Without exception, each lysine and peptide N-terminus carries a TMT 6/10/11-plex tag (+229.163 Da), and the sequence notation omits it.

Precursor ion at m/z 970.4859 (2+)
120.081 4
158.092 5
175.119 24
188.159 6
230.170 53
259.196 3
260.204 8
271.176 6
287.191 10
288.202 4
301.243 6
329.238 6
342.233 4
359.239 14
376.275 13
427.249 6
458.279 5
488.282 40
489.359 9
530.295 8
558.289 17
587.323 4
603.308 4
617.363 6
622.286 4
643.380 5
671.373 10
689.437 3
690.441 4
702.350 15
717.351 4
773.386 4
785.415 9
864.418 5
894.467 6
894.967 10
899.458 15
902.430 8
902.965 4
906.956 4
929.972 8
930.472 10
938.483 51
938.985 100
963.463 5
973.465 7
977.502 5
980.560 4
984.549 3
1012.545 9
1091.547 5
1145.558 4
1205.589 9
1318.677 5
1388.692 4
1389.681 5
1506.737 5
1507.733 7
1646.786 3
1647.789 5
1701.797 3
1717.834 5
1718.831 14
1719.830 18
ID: GM(+15.99)GMINNLFNDEAIR (75%) / GMGM(+15.99)INNLFNDEAIR (15%)
Positional isomers that this scan does not fully resolve.
Peak labels, taking the likeliest candidate: 938.985 [precursor-CH4SO++ isotope], 230.170 [intact tag], 938.483 [precursor-CH4SO++], 488.282 [y4], 175.119 [y1], 558.289 [b4-CH4SO], 899.458 [b7-CH4SO], 359.239 [y3], 287.191 [b1], 671.373 [b5-CH4SO], 1012.545 [b8-CH4SO], 1205.589 [y10], 785.415 [b6-CH4SO], 1507.733 [y13 isotope], 427.249 [b3-CH4SO], 271.176 [y2-NH3], 1506.737 [y13], 1091.547 [y9], 1318.677 [y11], 158.092 [y1-NH3], 977.502 [y8], 864.418 [y7], 963.463 [b7], 622.286 [b4], 603.308 [y5], 120.081 [imm. F], 288.202 [y2], 717.351 [y6], 259.196 [a1]

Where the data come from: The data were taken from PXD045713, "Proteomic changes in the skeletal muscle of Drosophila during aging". The sample comes from Drosophila melanogaster. Experimental condition: run type: fraction series; strain: w1118; material: thorax (skeletal muscle), male; mixed conditions: age 1 week and 8 weeks; fraction: 2. Proteins were cut into peptides with trypsin. Precursors were fragmented using HCD; instrument: Orbitrap Fusion.